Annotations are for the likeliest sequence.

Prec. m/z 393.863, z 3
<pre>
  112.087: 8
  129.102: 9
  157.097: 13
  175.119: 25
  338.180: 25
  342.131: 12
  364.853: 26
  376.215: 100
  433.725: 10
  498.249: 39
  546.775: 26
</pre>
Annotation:
175.119	y(1)+
338.180	y(2)+
376.215	y(5)++
433.725	y(6)++
498.249	y(7)++
546.775	y(8)++
364.853	y(8)+++
157.097	a(2)+
342.131	PED internal
112.087	immonium R-NH3
Suggested sequence: SPEDKREYR [firm, 99%]
Mods: none; Chemical formula: C49H78N16O18; Bond coverage: 6 of 8; From protein: Insulin-degrading enzyme (IDE, P14735); Protein positions: 57-65; Protein's organism: Homo sapiens; Measured neutral mass: 1178.567 Da; Residues whose order the peaks leave open: K5-E7

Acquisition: Material from Homo sapiens was analysed. Sample details: strain: HeyA8; material: cells; genotype: ECM1 shRNA + HA-ECM1a wild type overexpression; extract: anti-HA co-IP, total cell lysate. The peptides come from proteins digested with trypsin. Instrument: Q Exactive (fragmentation by HCD).